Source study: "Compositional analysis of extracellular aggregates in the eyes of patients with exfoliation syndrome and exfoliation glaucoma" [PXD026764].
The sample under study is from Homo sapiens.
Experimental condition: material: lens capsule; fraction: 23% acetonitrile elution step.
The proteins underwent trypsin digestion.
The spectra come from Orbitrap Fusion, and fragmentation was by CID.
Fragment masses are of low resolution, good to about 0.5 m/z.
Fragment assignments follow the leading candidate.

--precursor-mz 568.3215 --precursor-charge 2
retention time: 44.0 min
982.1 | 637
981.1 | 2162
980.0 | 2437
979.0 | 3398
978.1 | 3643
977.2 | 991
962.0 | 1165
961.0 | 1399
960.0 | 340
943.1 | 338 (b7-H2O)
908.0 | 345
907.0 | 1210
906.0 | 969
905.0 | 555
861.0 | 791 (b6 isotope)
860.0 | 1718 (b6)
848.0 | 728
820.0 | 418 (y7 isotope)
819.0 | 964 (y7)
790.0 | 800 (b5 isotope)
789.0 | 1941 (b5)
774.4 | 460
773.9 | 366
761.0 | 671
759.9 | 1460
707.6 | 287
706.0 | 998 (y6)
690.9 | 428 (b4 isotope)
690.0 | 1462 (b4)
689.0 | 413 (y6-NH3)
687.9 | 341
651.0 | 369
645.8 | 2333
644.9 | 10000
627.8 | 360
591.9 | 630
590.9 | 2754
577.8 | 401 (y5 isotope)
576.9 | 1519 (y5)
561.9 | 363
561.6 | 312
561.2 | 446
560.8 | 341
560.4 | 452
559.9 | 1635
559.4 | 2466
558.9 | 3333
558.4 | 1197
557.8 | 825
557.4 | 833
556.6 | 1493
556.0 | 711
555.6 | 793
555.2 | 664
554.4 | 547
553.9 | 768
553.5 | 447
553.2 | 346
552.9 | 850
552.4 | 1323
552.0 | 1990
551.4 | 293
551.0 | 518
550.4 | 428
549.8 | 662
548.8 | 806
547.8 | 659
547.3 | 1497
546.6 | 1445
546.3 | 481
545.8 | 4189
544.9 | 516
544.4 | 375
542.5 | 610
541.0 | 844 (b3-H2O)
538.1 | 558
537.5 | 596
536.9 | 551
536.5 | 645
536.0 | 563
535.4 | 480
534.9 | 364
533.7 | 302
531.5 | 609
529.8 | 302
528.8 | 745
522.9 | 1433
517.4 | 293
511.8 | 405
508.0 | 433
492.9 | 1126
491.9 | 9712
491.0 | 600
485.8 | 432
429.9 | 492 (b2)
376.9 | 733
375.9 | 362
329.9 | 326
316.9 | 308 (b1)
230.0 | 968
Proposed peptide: (tmt)-SIEMVATR, low
Neutral mass: 1134.628 Da